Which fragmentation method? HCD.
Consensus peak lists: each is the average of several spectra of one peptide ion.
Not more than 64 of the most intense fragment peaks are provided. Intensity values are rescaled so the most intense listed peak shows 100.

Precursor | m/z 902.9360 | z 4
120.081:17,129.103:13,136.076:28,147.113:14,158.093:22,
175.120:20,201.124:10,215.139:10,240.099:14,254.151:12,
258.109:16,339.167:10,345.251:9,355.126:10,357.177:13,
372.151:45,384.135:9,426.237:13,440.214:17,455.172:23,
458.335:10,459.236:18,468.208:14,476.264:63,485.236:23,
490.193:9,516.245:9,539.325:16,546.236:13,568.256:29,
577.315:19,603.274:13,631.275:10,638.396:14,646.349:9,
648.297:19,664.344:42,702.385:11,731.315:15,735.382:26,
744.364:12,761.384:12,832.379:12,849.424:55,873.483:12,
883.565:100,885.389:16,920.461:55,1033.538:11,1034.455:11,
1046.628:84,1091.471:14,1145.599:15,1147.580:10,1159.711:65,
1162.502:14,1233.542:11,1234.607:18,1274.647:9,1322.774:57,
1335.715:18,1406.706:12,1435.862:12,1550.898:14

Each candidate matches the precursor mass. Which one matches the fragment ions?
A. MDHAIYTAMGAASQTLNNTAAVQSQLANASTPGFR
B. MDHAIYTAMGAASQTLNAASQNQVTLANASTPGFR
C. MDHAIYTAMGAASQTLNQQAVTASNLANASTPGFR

MDHAIYTAMGAASQTLNQQAVTASNLANASTPGFR, option C. Series b and y, matched ions: 18 for A, 18 for B and 21 for C.

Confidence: almost certain
Marked peaks: 120.081 [F immonium] | 136.076 [Y immonium] | 158.093 [y1-NH3] | 175.120 [y1] | 201.124 [internal VT] | 215.139 [internal TL] | 357.177 [internal ASTP] | 384.135 [b3] | 455.172 [b4] | 459.236 [y4-NH3] | 476.264 [y4] | 546.236 [b10++] | 568.256 [b5] | 577.315 [y5] | 664.344 [y6] | 731.315 [b6] | 735.382 [y7] | 832.379 [b7] | 849.424 [y8] | 885.389 [b8-H2O] | 920.461 [y9] | 1033.538 [y10] | 1034.455 [b9] | 1091.471 [b10] | 1147.580 [y11] | 1162.502 [b11] | 1233.542 [b12] | 1234.607 [y12] | 1406.706 [y14]